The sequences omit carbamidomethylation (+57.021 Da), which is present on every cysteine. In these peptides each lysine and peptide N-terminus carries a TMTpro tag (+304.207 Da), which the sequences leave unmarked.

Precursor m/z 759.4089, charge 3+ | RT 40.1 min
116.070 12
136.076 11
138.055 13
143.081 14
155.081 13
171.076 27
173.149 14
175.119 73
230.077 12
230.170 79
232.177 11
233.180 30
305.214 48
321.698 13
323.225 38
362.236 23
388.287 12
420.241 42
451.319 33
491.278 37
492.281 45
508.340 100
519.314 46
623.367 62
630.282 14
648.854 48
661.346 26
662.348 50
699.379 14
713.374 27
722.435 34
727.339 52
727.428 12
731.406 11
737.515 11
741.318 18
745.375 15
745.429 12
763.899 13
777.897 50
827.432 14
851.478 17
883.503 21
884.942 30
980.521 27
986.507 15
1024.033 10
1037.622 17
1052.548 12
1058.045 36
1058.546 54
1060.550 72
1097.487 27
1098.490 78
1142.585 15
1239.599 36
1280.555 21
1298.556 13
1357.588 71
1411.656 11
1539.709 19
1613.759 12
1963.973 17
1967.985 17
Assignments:
internal-GDG 230.077
tag ion 305.214
y1 451.319
y2 508.340
b5²⁺ 519.314
y3 623.367
b8²⁺ 648.854
b9²⁺ 713.374
y4 722.435
b1 737.515
b10²⁺ 777.897
b11²⁺ 827.432
y5 851.478
b12²⁺ 884.942
y6 980.521
b5 1037.622
y9 1239.599
y11 1411.656
y13 1539.709
Peptide: KGAGDGSDEEVDGK
Estimated confidence: 99%
Error: -2.8 ppm
From protein: Myosin-9 (MYH9, P35579)
Organism: Homo sapiens
Precursor neutral mass: 2275.205 Da

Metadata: This one is from Homo sapiens. Protein digestion was performed with trypsin. The mass spectrometer used was Orbitrap Exploris 480, with HCD as the fragmentation method.